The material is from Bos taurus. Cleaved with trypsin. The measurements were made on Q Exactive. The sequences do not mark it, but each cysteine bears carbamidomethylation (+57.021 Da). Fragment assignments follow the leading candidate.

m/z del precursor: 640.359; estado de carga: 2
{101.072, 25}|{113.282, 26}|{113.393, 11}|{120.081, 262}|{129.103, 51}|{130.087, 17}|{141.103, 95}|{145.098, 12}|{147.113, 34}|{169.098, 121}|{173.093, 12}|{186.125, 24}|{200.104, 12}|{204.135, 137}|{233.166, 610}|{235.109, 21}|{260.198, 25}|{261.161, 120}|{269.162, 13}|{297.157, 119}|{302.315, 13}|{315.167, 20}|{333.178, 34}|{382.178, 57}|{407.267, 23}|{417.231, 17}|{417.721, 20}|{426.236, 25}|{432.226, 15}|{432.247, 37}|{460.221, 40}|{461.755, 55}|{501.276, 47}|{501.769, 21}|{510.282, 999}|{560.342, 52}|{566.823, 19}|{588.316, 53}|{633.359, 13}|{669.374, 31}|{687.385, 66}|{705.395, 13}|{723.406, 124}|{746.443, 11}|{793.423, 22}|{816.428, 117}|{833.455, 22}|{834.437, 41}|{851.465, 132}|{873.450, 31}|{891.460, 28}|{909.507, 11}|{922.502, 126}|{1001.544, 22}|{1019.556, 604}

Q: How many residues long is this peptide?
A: Length: 11 residues.

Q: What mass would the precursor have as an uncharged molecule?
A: 1278.703 Da, obtained as 2 × (m/z − 1.00728).

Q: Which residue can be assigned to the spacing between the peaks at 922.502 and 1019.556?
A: gap=97.054; residue=proline (P); residue mass=97.053

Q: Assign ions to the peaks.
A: 510.282 -> y_9^2+, 233.166 -> a_2, 1019.556 -> y_9, 120.081 -> F immonium, 204.135 -> y_2, 851.465 -> y_7, 922.502 -> y_8, 723.406 -> y_6, 169.098 -> PA internal, 261.161 -> b_2, 297.157 -> PAQ internal, 141.103 -> PA-CO internal, 687.385 -> PAQYKV internal, 461.755 -> y_8^2+, 588.316 -> PAQYK internal, 560.342 -> y_5, 129.103 -> y_1-H2O, 501.276 -> y_9-H2O^2+, 834.437 -> y_7-NH3, 460.221 -> PAQY internal, 432.247 -> y_4, 333.178 -> y_3, 147.113 -> y_1, 426.236 -> y_7^2+, 101.072 -> Q immonium, 186.125 -> y_2-H2O, 833.455 -> y_7-H2O, 1001.544 -> y_9-H2O, 501.769 -> y_9-NH3^2+, 315.167 -> y_3-H2O, 417.721 -> y_7-NH3^2+, 566.823 -> y_10^2+, 130.087 -> y_1-NH3, 417.231 -> y_7-H2O^2+, 705.395 -> y_6-H2O, 200.104 -> AQ internal

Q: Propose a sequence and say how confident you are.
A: FIPAQYKVEGK - confident